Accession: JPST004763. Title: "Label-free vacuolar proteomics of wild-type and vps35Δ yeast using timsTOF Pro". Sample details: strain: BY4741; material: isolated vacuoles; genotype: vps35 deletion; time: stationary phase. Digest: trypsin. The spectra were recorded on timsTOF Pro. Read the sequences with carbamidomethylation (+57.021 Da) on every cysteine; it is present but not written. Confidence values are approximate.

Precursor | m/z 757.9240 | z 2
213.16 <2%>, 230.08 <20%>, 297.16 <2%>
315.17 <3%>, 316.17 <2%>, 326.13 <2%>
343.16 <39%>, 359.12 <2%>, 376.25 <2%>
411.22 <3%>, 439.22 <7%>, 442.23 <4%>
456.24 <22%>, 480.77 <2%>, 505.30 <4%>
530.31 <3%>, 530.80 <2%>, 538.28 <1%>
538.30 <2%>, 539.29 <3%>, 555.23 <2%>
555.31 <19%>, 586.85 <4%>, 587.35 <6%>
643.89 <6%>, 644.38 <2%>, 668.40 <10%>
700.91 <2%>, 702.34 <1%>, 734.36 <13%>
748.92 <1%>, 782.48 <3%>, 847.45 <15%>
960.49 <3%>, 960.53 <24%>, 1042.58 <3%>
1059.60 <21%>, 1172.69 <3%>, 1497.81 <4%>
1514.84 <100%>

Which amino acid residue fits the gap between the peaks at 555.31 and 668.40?
Delta = 113.09; match: leucine or isoleucine (L/I) (residue mass 113.08).

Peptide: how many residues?
Its length is 13 residues.

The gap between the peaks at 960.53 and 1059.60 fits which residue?
The difference is 99.07, which corresponds to valine (V), residue mass 99.07.

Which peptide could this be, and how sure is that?
DNILVIINDETKK [firm, 99%]

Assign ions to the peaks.
int. LV 213.16
b2 230.08
a3 315.17
b3-NH3 326.13
b3 343.16
y3 376.25
b4-NH3 439.22
b4 456.24
y8++ 480.77
y4 505.30
y9++ 530.31
b5-NH3 538.28
b5 555.31
y10++ 586.85
b6 668.40
y6 734.36
prec-H2O++ 748.92
y7 847.45
y8 960.53
y9-NH3 1042.58
y9 1059.60
y10 1172.69
prec 1514.84

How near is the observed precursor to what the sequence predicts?
Computed m/z 757.9249, giving -1.1 ppm error.